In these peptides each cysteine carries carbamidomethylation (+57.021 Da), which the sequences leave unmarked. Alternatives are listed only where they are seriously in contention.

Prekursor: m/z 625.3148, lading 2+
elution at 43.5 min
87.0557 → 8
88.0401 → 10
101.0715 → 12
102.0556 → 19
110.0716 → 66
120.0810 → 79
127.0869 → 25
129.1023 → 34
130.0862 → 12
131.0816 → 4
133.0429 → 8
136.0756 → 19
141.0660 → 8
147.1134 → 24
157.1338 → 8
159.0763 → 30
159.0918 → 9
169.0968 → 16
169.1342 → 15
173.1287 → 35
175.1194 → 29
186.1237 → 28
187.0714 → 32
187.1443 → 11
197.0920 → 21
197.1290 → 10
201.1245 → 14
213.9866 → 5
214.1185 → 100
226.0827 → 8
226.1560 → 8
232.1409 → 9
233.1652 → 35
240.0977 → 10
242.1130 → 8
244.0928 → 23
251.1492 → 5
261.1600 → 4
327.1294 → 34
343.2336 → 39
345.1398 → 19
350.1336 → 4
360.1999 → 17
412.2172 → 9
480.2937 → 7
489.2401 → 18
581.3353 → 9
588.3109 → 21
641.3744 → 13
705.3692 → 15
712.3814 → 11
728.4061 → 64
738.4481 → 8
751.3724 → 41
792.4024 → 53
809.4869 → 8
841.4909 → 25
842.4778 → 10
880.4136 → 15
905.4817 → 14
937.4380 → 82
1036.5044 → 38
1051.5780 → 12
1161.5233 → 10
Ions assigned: imm N at 87.0557; imm Q at 101.0715; imm E at 102.0556; imm Y at 136.0756; y1 at 175.1194; a2 at 186.1237; b2-NH3 at 197.0920; b2 at 214.1185; y2 at 232.1409; int. GEY at 350.1336; y3 at 360.1999; y4 at 489.2401; y5 at 588.3109; y6 at 751.3724; y7 at 880.4136; y8 at 937.4380; y9 at 1036.5044
Call: VNVGEYVEQGR - firm
Formula: C53H84N16O19
Mass error: +4.1 ppm
Bonds covered: 9 of 10
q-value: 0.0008
Observed mass: 1248.615 Da
Order not shown by the fragments: V1-N2
Another precursor seems to contribute: DAGTISGM[Oxidation]NVLR/2 at m/z 625.32, with b2 at 187.0714; b3 at 244.0928; b4 at 345.1398; y6 at 705.3692; y7 at 792.4024; y8 at 905.4817

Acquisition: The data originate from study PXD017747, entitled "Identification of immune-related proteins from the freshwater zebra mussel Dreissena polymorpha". organism=Dreissena polymorpha. Enzyme used for proteolysis: trypsin. Measurements were performed with Q Exactive HF as the instrument.